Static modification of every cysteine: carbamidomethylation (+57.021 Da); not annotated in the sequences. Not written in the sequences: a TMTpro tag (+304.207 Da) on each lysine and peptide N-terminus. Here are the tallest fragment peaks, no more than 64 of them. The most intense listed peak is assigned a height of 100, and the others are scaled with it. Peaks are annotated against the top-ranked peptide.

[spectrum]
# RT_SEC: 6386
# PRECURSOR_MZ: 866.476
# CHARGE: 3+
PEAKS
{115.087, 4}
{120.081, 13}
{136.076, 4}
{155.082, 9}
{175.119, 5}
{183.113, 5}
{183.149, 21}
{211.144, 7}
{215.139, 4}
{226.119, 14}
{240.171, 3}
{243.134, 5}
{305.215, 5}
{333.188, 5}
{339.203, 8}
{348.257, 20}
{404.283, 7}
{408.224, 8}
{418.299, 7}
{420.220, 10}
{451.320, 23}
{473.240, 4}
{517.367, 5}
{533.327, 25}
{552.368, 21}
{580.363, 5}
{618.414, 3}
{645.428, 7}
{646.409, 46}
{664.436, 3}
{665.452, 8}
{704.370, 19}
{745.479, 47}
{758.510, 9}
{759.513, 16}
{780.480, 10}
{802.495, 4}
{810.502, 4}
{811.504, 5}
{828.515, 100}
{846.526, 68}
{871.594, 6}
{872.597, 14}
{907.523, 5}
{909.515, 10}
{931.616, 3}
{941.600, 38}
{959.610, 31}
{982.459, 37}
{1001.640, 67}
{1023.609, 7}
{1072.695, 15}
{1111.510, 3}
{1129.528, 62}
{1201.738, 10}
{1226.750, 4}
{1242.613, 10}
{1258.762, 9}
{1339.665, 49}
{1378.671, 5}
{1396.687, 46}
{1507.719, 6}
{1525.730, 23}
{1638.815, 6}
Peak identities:
| m/z | ion |
|---|---|
| 120.08 | immonium F |
| 136.08 | immonium Y |
| 155.08 | internal GP |
| 175.12 | y(1) |
| 183.15 | internal PI-28 |
| 211.14 | internal PI |
| 215.14 | internal TL |
| 243.13 | internal LE |
| 305.22 | cleaved tag |
| 333.19 | y(3) |
| 418.30 | b(1) |
| 420.22 | y(4) |
| 473.24 | internal PIFD |
| 533.33 | b(2) |
| 618.41 | a(3) |
| 646.41 | b(3) |
| 704.37 | y(7) |
| 745.48 | b(4) |
| 828.52 | b(5)-18 |
| 846.53 | b(5) |
| 931.62 | a(6) |
| 941.60 | b(6)-18 |
| 959.61 | b(6) |
| 982.46 | y(9) |
| 1072.70 | b(7) |
| 1111.51 | y(10)-18 |
| 1129.53 | y(10) |
| 1201.74 | b(8) |
| 1242.61 | y(11) |
| 1258.76 | b(9) |
| 1339.67 | y(12) |
| 1378.67 | y(13)-18 |
| 1396.69 | y(13) |
| 1507.72 | y(14)-18 |
| 1525.73 | y(14) |
| 1638.82 | y(15) |
Suggested sequence: IDIVTLLEGPIFDYGNISGTR
Probability: 0.99
Chemical formula: C112[13C]7H190N26[15N]2O36; Cleavages seen: 16 of 20; Observed mass: 2596.406 Da

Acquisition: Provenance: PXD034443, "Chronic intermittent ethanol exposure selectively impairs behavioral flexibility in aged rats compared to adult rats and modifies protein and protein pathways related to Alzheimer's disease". Organism: Rattus norvegicus. Sample details: material: hippocampus; time: aged (70 weeks old at start); tmt mix: ethanol gavage and water gavage rats; fraction: 15. The proteins underwent trypsin digestion. The instrument in this experiment was Q Exactive HF.